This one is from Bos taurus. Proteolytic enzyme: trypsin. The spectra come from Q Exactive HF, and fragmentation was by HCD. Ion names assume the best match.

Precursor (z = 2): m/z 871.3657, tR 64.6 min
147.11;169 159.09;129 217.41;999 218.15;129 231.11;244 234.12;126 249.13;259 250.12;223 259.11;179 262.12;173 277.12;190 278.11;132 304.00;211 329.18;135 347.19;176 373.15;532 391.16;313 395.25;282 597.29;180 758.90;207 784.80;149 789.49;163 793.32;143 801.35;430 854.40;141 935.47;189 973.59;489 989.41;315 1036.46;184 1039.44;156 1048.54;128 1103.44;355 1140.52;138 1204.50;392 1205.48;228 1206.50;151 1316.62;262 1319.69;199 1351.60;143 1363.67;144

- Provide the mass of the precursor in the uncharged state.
  Take the m/z, subtract 1.00728, multiply what remains by 2, and you get 1740.717 Da.

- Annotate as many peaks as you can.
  {"147.11": "y1 +K", "218.15": "y2 +A", "347.19": "y3 +E", "597.29": "y5 +SY", "801.35": "y7 +GM[Oxidation]", "989.41": "y9 +GM", "1103.44": "y10 +N", "1204.50": "y11 +T", "277.12": "b2 +EF", "391.16": "b3 +N", "329.18": "y3-H2O", "259.11": "b2-H2O", "373.15": "b3-H2O", "793.32": "b7-NH3", "249.13": "a2", "234.12": "internal FN-CO", "262.12": "internal FN"}

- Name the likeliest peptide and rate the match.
  EFNFTNGMGM[Oxidation]SYEAK
Certainty: 98%
Close rivals: none close

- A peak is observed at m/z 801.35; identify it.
  The peak at m/z 801.35 is y7: the last 7 residues (GMSYEAK), charge 1+.